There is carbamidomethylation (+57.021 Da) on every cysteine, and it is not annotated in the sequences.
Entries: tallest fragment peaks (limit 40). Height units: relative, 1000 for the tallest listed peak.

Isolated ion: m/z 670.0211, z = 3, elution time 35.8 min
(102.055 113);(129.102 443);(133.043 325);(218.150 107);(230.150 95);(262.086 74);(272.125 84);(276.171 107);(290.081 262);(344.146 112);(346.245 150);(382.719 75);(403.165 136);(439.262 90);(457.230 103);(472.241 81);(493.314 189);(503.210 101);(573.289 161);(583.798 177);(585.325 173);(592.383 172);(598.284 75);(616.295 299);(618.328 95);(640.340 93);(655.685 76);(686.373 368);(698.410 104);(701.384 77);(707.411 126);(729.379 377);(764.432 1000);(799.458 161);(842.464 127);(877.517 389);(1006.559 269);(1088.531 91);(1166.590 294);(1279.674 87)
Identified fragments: y7 (764.432), y1-H2O (129.102), y8 (877.517), b6 (729.379), immonium C(cam) (133.043), b5 (616.295), y10 (1166.590), y9 (1006.559), int. CE (290.081), y4 (493.314), y10^2+ (583.798), y5 (592.383), y3 (346.245), int. ICE (403.165), b7 (842.464), y6 (707.411), immonium E (102.055), int. DDI (344.146), y2 (218.150), int. FK (276.171), int. DDII (457.230), b4 (503.210), y11^2+ (640.340), y8^2+ (439.262), y11 (1279.674), int. GDV (272.125), int. KDDI (472.241), a6 (701.384), y7^2+ (382.719), b5-H2O (598.284), int. CE-CO (262.086)
Suggested sequence: [Carbamyl]-TKDDIIICEIGDVFKAK (prob. 99%)
PTMs: carbamylation on the N-terminus
Chemical formula: C88H146N22O29S
Theoretical neutral mass: 2007.0347 Da
Mass error: +3.4 ppm
Explained intensity: 82%
Protein match: Sorting and assembly machinery component 50 homolog (SAMM50, Q9Y512)
Residues: 58-74
Order not fixed by the main ion series: T1-D4, A16-K17

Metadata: The sample material stems from Homo sapiens. Sample conditions: clinical group: histologically normal; time: fetal; material: ovary; extract: basic reversed-phase peptide fractionation; method: basic reversed-phase fractionation, LTQ Orbitrap Velos; fraction: 20. Proteins were proteolysed with trypsin. Fragmentation: HCD.